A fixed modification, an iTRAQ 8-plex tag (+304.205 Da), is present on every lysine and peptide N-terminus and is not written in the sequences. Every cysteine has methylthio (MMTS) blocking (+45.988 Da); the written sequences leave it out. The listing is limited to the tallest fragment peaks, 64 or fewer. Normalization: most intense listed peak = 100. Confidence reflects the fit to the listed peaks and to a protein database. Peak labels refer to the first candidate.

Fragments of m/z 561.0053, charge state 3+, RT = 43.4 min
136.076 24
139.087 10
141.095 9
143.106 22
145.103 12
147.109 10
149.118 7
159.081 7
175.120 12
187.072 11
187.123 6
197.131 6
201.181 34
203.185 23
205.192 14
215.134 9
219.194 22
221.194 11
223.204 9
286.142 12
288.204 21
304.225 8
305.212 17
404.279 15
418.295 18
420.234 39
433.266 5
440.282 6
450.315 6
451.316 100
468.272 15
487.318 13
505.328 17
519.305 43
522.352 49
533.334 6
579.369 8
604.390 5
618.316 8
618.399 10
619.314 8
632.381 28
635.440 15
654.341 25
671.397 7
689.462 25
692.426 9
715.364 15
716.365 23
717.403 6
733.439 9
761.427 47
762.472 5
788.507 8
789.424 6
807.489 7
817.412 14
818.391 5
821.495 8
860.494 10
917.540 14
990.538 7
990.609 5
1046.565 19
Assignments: 305.212 (cleaved tag) | 420.234 (b1) | 451.316 (y1) | 505.328 (y2-17) | 519.305 (b2) | 522.352 (y2) | 604.390 (a3) | 618.399 (y3-17) | 632.381 (b3) | 635.440 (y3) | 733.439 (a4) | 761.427 (b4) | 821.495 (y5) | 860.494 (b5) | 1046.565 (b7)
Top hit: DVLEVGELAK
Certainty: 0.99
Mods: only the fixed ones; Formula: C61[13C]14H129N17[15N]2O23; Monoisotopic mass: 1679.9919 Da; Precursor error: +1.3 ppm; From protein: N-alpha-acetyltransferase 50 (NAA50, Q9GZZ1); Position in protein: 38-47; Species: Homo sapiens

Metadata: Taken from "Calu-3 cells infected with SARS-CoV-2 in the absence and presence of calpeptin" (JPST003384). The sample was obtained from Homo sapiens. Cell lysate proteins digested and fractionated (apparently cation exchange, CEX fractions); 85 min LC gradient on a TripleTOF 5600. Sample details: strain: Calu-3; material: cells. Enzyme: trypsin. Acquired on TripleTOF 5600.